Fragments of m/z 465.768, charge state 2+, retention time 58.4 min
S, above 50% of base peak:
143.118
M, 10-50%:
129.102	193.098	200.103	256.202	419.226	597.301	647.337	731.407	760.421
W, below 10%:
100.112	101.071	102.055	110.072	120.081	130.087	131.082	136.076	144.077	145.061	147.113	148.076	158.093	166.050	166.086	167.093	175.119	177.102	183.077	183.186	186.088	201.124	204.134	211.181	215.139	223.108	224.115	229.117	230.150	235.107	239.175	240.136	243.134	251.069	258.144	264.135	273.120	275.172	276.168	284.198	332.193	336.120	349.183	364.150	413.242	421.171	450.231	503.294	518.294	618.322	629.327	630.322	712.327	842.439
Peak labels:
mz,ion
101.071,Imm-Q
102.055,Imm-E
129.102,y1-18
130.087,y1-17
143.118,a1
145.061,internal SG
147.113,y1
158.093,internal GQ-28
186.088,internal GQ
201.124,internal EV-28
215.139,internal IE-28
229.117,internal EV
243.134,internal IE
256.202,a2
258.144,y2-17
273.120,internal SGQ
275.172,y2
284.198,b2
332.193,y3
413.242,b3
419.226,y4
518.294,y5
629.327,y6-18
647.337,y6
760.421,y7
First choice: [Carbamidomethyl]-IIEVSGQK (high, 85%)
Modifications: carbamidomethylation on the N-terminus; Explained intensity: 55%; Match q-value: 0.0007; Protein: Ras-related protein Rab-14 (RAB14, P61106); Residues: 52-59; Order not fixed by the main ion series: none

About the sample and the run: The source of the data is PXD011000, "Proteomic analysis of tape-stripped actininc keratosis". Species: Homo sapiens. The sample: material: skin stratum corneum (tape strip); clinical group: actinic keratosis lesion. Digestion was done with trypsin. Tandem mass spectra were obtained on Q Exactive by means of HCD fragmentation.